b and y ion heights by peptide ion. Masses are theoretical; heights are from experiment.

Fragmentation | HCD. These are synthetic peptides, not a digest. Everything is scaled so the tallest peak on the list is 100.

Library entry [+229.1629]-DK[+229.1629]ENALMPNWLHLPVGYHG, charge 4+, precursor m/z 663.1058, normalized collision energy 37
• 213.098 (35) = y2
• 345.197 (3) = b1
• 351.731 (1) = b2^2
• 376.162 (3) = y3
• 416.252 (2) = b3^2
• 433.183 (11) = y4
• 440.227 (4) = y8^2
• 473.274 (9) = b4^2
• 508.792 (23) = b5^2
• 565.335 (55) = b6^2
• 629.304 (59) = y6
• 630.855 (100) = b7^2
• 636.678 (23) = b12^3
• 674.373 (8) = b13^3
• 679.381 (5) = b8^2
• 706.724 (3) = b14^3
• 736.403 (94) = b9^2
• 742.388 (13) = y7
• 829.442 (39) = b10^2
• 831.498 (2) = b3
• 879.447 (12) = y8
• 885.984 (27) = b11^2
• 954.514 (4) = b12^2
• 992.531 (2) = y9
• 1016.578 (3) = b5
• 1129.662 (8) = b6
• 1260.702 (21) = b7
• 1471.798 (2) = b9

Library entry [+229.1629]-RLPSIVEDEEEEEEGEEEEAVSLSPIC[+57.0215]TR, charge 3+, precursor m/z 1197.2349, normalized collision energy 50
• 175.119 (53) = y1
• 276.167 (14) = y2
• 342.224 (27) = b4^2
• 386.271 (58) = b1
• 398.766 (16) = b5^2
• 436.197 (12) = y3
• 448.300 (9) = b6^2
• 499.355 (12) = b2
• 512.821 (28) = b7^2
• 570.335 (100) = b8^2
• 634.856 (25) = b9^2
• 646.334 (32) = y5
• 683.440 (19) = b4
• 699.377 (17) = b10^2
• 733.366 (17) = y6
• 763.899 (12) = b11^2
• 796.524 (19) = b5
• 828.420 (9) = b12^2
• 846.450 (13) = y7
• 895.593 (9) = b6
• 933.482 (23) = y8
• 1024.635 (9) = b7
• 1032.551 (10) = y9
• 1139.662 (43) = b8
• 1268.705 (8) = b9

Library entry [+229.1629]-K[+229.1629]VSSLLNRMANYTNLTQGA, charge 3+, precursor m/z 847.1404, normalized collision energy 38
• 147.076 (15) = y2
• 275.135 (10) = y3
• 294.218 (5) = b1^2
• 343.752 (5) = b2^2
• 376.183 (5) = y4
• 387.268 (10) = b3^2
• 430.784 (8) = b4^2
• 487.326 (15) = b5^2
• 543.868 (10) = b6^2
• 587.428 (24) = b1
• 600.889 (8) = b7^2
• 678.940 (14) = b8^2
• 686.497 (8) = b2
• 779.979 (12) = b10^2
• 837.000 (36) = b11^2
• 918.532 (19) = b12^2
• 969.056 (19) = b13^2
• 973.645 (7) = b5
• 1026.077 (100) = b14^2
• 1082.619 (12) = b15^2
• 1133.143 (5) = b16^2